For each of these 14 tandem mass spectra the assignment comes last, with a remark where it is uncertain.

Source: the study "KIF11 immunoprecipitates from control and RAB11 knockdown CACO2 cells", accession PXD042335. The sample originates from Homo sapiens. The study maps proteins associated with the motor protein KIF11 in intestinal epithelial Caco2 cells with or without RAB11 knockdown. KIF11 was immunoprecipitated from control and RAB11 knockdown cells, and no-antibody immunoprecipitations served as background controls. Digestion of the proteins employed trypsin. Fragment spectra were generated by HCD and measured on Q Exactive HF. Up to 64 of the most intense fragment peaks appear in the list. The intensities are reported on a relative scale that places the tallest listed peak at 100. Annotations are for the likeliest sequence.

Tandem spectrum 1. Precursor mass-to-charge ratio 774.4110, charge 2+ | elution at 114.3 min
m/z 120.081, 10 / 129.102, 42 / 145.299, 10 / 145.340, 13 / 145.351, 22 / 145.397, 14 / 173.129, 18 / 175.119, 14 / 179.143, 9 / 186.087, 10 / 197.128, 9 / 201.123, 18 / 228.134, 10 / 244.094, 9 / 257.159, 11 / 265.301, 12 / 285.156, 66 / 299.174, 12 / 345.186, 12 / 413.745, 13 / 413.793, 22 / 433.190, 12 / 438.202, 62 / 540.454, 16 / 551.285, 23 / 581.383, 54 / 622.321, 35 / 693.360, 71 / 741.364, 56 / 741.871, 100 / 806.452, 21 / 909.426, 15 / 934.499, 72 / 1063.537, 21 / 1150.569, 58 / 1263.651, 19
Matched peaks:
438.20: y3
551.29: y4
622.32: y5
693.36: y6
806.45: y7
934.50: y9
1063.54: y10
1150.57: y11
1263.65: y12
285.16: b3
129.10: a2
257.16: a3
173.13: internal-LS-CO
186.09: internal-GQ
201.12: internal-LS
Shortlist:
* VGQLSEGAIAAIM(diox)QK	fairly confident, 90%
PTMs: dioxidation on M13; Elemental formula: C65H114N18O23S; Bond coverage: 9 of 14; Neutral mass: 1546.807 Da; Order not fixed by the main ion series: V1-Q3, G7-A8, M13-K15

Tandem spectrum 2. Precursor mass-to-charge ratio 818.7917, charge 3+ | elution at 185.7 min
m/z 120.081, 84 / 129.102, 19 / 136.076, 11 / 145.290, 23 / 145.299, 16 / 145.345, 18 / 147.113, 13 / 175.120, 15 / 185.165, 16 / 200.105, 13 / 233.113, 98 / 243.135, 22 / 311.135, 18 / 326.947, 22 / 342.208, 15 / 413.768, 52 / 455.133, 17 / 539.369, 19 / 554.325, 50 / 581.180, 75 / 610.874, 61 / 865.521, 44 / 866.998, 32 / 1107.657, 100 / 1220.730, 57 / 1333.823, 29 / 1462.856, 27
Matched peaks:
233.11: y2
539.37: b5
865.52: b9
1107.66: b11
554.33: b11++
1220.73: b12
610.87: b12++
1333.82: b13
1462.86: b14
867.00: b17++
243.14: internal-LE
120.08: Imm-F
Shortlist:
* IGLVRPGTALELLEAQAATGFIVD	fairly confident, 90%
PTMs: none; Elemental formula: C111H184N28O34; Bond coverage: 8 of 23; Neutral mass: 2453.353 Da; Order not fixed by the main ion series: I1-R5, P6-A9, L10-E11, A15-A17, A18-I22, V23-D24

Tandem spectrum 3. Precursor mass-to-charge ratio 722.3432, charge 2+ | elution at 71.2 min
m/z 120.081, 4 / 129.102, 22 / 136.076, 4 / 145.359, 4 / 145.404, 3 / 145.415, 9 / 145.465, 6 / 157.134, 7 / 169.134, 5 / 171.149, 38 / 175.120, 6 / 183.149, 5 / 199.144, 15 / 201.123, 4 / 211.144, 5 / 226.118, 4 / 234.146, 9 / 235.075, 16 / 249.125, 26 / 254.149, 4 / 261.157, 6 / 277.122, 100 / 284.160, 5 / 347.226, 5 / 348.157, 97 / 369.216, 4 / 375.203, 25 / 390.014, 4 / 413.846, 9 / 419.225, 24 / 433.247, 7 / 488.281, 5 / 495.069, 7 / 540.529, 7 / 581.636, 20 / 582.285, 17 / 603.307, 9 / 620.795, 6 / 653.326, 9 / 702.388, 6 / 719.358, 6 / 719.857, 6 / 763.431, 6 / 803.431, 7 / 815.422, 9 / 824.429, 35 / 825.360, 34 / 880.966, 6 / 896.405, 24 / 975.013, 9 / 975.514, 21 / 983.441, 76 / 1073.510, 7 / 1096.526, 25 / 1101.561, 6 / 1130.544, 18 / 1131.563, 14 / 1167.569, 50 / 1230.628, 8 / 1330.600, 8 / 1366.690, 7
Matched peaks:
261.16: y2
419.23: y4
582.29: y5
653.33: y6
825.36: y8
896.41: y9
983.44: y10
1096.53: y11
1167.57: y12
1330.60: y13
277.12: b2
348.16: b3
129.10: y1-H2O
249.13: a2
201.12: internal-IS
235.08: internal-M(diox)A
136.08: Imm-Y
Shortlist:
* IM(diox)AISAGDAYASNK	fairly confident, 90%
PTMs: dioxidation on M2; Elemental formula: C60H98N16O23S; Bond coverage: 10 of 13; Neutral mass: 1442.672 Da; Order not fixed by the main ion series: G7-D8, A11-S12, N13-K14

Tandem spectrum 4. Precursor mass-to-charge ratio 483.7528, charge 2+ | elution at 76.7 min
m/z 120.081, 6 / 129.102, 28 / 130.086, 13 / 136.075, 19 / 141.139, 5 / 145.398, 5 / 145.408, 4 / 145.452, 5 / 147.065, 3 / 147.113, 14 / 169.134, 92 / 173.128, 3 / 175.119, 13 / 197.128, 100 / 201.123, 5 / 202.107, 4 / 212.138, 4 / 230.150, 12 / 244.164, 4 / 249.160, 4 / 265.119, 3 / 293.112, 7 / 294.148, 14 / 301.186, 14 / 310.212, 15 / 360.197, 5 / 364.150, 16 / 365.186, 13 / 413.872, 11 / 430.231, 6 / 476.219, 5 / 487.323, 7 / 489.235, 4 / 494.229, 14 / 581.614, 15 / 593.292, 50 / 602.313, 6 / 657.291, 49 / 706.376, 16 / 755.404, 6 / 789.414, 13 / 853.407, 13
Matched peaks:
147.11: y1
294.15: y2
365.19: y3
494.23: y4
657.29: y5
197.13: b2
310.21: b3
602.31: b5
129.10: y1-H2O
130.09: y1-NH3
230.15: y2-CH4SO
301.19: y3-CH4SO
430.23: y4-CH4SO
476.22: y4-H2O
593.29: y5-CH4SO
706.38: y6-CH4SO
169.13: a2
265.12: internal-YE-CO
293.11: internal-YE
364.15: internal-YEA
136.08: Imm-Y
Shortlist:
* (+26)-LGIYEAM(ox)K	leaning, 80%
Neutral mass: 965.491 Da

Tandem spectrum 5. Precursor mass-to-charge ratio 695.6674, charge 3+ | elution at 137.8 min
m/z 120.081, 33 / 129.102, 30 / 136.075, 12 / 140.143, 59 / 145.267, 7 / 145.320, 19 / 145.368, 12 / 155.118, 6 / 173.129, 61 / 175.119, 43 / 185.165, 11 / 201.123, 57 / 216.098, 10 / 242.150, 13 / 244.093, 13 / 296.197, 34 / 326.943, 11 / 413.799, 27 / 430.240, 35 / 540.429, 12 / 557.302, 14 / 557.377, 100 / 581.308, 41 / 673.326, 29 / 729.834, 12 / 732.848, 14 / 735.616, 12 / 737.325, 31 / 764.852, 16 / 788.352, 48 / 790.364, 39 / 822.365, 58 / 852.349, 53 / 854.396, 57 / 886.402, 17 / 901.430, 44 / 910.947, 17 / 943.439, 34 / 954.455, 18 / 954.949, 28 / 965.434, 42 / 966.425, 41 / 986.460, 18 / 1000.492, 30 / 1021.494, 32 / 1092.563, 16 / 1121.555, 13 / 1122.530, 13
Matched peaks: none made
Shortlist: none found
Neutral mass: 2083.980 Da

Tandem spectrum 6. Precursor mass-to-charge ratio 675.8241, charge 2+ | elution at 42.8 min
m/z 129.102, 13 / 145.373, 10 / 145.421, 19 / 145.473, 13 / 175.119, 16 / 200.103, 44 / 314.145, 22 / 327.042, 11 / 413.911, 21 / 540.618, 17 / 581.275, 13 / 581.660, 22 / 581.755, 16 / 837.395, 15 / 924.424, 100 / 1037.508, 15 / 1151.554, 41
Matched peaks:
175.12: y1
837.40: y7
924.42: y8
1037.51: y9
1151.55: y10
200.10: b2
314.15: b3
Shortlist:
* AQNISSNANM(diox)LR	doubtful, 35%
Neutral mass: 1349.634 Da

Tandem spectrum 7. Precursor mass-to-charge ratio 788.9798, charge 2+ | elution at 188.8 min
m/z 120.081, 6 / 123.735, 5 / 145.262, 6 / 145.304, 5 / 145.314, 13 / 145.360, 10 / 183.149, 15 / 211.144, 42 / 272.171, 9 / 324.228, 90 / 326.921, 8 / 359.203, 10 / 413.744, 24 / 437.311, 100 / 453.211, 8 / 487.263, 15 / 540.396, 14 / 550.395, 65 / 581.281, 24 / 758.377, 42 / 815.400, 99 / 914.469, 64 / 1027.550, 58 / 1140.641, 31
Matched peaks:
272.17: y2
359.20: y3
487.26: y4
758.38: y7
815.40: y8
914.47: y9
1027.55: y10
1140.64: y11
211.14: b2
324.23: b3
437.31: b4
550.40: b5
183.15: a2
Shortlist:
* (+26)-ALLLLLVGGVDQSPR	fairly confident, 90%
PTMs: an acetaldehyde adduct on the N-terminus; Bond coverage: 10 of 14; Neutral mass: 1575.945 Da; Order not fixed by the main ion series: A1-L2, G9-D11, P14-R15

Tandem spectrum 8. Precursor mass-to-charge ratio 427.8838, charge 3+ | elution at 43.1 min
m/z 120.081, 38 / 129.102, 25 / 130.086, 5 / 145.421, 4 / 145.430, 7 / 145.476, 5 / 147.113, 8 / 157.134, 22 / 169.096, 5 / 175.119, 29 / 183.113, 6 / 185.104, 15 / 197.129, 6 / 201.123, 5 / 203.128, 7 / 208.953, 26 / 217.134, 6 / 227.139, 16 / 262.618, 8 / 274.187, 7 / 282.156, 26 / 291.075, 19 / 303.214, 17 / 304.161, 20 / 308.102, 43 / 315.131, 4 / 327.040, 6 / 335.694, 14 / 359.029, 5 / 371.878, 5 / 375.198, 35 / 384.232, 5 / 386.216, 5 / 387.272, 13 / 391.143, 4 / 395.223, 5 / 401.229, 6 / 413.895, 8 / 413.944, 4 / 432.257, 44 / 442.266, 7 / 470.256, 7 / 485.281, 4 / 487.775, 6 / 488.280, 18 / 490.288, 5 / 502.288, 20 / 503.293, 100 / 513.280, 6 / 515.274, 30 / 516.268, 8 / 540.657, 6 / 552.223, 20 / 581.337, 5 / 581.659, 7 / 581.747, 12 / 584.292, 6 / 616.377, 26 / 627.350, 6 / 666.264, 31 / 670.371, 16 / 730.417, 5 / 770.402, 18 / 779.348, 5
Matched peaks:
147.11: y1
303.21: y2
432.26: y3
503.29: y4
616.38: y5
730.42: y6
487.78: y8++
308.10: b2
552.22: b4
666.26: b5
779.35: b6
129.10: y1-H2O
130.09: y1-NH3
485.28: y4-H2O
291.08: b2-NH3
401.23: internal-RPF
515.27: internal-RPFN
120.08: Imm-F
Shortlist:
* C(triox)RPFNLAERK	fairly confident, 90%
PTMs: trioxidation on C1; Elemental formula: C53H88N18O17S; Bond coverage: 7 of 9; Neutral mass: 1280.630 Da; Order not fixed by the main ion series: C1-R2, P3-F4

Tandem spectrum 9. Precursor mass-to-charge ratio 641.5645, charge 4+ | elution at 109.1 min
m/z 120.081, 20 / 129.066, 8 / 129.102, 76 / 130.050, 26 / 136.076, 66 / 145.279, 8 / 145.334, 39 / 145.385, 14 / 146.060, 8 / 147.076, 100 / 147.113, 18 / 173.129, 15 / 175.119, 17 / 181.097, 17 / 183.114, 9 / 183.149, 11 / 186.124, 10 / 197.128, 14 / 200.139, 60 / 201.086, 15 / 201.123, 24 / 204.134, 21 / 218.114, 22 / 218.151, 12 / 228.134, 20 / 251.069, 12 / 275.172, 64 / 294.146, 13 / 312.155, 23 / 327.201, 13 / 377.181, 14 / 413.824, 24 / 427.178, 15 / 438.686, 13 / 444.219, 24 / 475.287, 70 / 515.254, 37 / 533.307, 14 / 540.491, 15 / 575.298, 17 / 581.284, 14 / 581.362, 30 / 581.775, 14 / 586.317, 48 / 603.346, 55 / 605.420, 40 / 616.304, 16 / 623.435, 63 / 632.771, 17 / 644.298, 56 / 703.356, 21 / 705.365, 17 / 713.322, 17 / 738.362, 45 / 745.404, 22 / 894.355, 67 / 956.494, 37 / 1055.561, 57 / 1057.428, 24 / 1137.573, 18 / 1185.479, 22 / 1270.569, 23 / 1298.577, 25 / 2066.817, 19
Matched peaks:
147.11: y1
204.13: y2
275.17: y3
475.29: y5
603.35: y6
1137.57: y10
444.22: b4
515.25: b5
644.30: b6
894.36: b8
1057.43: b9
1185.48: b10
1298.58: b11
129.10: y1-H2O
186.12: y2-H2O
586.32: y6-NH3
956.49: y9-H2O
745.40: y13-NH3++
713.32: b7-H2O
438.69: b8-H2O++
616.30: a6
1270.57: a11
533.31: internal-YQIK
136.08: Imm-Y
Shortlist:
* SRAEAESM(diox)YQIKYEELQSLAGK	fairly confident, 90%
PTMs: dioxidation on M8; Elemental formula: C109H175N29O40S; Bond coverage: 13 of 21; Neutral mass: 2562.229 Da; Order not fixed by the main ion series: S1-E4, S7-M8, Y13-L16, S18-L19

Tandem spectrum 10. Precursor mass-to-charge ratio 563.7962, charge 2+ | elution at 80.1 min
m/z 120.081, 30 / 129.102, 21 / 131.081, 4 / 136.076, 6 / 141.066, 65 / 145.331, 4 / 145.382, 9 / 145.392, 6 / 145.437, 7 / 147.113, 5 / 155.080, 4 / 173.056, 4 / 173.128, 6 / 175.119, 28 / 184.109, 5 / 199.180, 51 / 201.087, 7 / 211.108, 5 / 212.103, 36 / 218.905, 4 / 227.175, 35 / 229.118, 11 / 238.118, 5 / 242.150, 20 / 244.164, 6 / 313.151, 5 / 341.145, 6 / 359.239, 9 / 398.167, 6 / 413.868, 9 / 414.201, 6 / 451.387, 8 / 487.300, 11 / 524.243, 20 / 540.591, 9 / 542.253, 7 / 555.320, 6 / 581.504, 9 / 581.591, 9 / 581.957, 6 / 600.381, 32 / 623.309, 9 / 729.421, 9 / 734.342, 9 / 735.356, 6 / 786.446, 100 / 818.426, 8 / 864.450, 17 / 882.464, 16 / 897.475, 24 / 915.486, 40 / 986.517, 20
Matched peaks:
175.12: y1
359.24: y3
487.30: y4
600.38: y5
729.42: y6
786.45: y7
915.49: y8
986.52: y9
141.07: b2
212.10: b3
341.15: b4
398.17: b5
897.48: y8-H2O
184.11: a3
313.15: a4
201.09: internal-AE
242.15: internal-LQ
Shortlist:
* (+26)-GGAEGELQALR	fairly confident, 90%
PTMs: an acetaldehyde adduct on the N-terminus; Bond coverage: 8 of 10; Neutral mass: 1125.578 Da; Order not fixed by the main ion series: G1-G2, A9-L10

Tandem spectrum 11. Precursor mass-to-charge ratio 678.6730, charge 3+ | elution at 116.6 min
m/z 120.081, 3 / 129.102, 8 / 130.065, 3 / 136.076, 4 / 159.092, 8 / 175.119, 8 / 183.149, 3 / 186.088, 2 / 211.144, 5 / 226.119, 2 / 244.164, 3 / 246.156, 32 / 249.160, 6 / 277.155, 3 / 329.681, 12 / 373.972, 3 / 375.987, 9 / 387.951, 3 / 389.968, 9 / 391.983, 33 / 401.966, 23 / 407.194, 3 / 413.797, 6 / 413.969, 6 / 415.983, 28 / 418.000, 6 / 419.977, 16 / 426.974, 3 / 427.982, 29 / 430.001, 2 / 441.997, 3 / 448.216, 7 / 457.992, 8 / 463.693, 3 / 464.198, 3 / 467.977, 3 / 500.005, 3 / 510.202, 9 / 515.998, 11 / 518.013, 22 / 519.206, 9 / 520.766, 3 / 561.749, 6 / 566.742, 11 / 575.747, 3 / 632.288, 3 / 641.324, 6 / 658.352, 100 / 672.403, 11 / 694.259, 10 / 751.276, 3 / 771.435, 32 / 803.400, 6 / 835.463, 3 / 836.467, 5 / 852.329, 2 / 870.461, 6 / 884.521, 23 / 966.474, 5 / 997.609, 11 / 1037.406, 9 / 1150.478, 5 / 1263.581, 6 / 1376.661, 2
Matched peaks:
175.12: y1
246.16: y2
448.22: y4
658.35: y6
329.68: y6++
771.44: y7
884.52: y8
997.61: y9
464.20: b3
694.26: b5
751.28: b6
852.33: b7
1037.41: b9
519.21: b9++
1150.48: b10
575.75: b10++
1263.58: b11
632.29: b11++
1376.66: b12
641.32: y6-NH3
510.20: b9-H2O++
566.74: b10-H2O++
183.15: internal-LP-CO
186.09: internal-GQ
211.14: internal-LP
Shortlist:
* C(triox)RRDDGTGQLLLPLSDAR	fairly confident, 85%
PTMs: trioxidation on C1; Elemental formula: C81H140N28O31S; Bond coverage: 11 of 17; Neutral mass: 2032.997 Da; Order not fixed by the main ion series: C1-R3, G8-Q9, P13-L14, S15-D16

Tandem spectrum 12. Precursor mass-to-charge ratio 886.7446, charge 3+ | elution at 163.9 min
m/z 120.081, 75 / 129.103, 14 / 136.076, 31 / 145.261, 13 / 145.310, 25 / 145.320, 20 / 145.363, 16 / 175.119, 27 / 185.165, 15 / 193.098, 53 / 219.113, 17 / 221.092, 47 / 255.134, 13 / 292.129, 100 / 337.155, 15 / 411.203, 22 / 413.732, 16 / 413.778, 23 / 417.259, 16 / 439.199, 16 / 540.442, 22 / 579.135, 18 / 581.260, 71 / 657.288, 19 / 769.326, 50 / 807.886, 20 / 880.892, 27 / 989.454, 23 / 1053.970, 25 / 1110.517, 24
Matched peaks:
175.12: y1
417.26: y3
769.33: y6
989.45: y17++
1053.97: y18++
1110.52: y19++
221.09: b2
292.13: b3
439.20: b4
193.10: a2
411.20: a4
219.11: internal-AF
120.08: Imm-F
136.08: Imm-Y
Shortlist:
* GYAFIEFASFEDAKEALNSC(triox)NKR	doubtful, 35%
Neutral mass: 2657.212 Da

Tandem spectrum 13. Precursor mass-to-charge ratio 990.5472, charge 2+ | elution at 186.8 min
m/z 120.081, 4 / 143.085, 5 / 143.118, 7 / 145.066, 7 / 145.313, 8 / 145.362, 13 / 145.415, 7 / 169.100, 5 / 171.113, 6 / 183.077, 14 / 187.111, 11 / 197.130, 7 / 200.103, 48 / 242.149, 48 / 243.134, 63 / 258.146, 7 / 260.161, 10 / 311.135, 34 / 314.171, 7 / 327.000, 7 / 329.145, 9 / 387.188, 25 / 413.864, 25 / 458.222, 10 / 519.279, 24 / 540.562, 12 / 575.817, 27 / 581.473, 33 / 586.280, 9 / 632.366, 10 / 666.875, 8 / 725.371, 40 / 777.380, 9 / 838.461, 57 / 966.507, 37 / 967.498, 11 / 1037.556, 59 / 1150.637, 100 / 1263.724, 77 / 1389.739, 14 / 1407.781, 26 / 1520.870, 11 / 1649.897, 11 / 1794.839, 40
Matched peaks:
260.16: y2
725.37: b7
838.46: b8
966.51: b9
1037.56: b10
519.28: b10++
1150.64: b11
575.82: b11++
1263.72: b12
632.37: b12++
1407.78: b14
1520.87: b15
1649.90: b16
242.15: y2-H2O
243.13: y2-NH3
314.17: y3-NH3
666.88: b13-H2O++
143.12: internal-GI-CO
171.11: internal-GI
200.10: internal-AQ
258.15: internal-ISG
311.14: internal-EAQ-H2O
329.15: internal-EAQ
387.19: internal-SGIE
120.08: Imm-F
Shortlist:
* FGAQLAHIQALISGIEAQL	confident, 99%
PTMs: none; Elemental formula: C90H146N24O26; Bond coverage: 10 of 18; Neutral mass: 1979.080 Da; Order not fixed by the main ion series: F1-H7, S13-G14, Q18-L19

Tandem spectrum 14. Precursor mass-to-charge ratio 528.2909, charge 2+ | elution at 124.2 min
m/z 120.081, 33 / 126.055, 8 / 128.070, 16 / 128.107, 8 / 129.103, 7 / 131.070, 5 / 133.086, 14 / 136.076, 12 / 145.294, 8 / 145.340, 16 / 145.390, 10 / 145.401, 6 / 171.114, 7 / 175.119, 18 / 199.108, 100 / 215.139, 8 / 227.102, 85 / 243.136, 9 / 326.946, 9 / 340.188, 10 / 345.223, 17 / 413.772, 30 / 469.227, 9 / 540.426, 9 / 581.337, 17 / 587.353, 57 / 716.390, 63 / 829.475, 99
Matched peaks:
175.12: y1
345.22: y3
587.35: y5
716.39: y6
829.48: y7
227.10: b2
340.19: b3
469.23: b4
199.11: a2
171.11: internal-LG
Shortlist:
* (+26)-AELELELGR	fairly confident, 85%
PTMs: an acetaldehyde adduct on the N-terminus; Bond coverage: 5 of 8; Neutral mass: 1054.567 Da; Order not fixed by the main ion series: A1-E2, L5-E6, L7-G8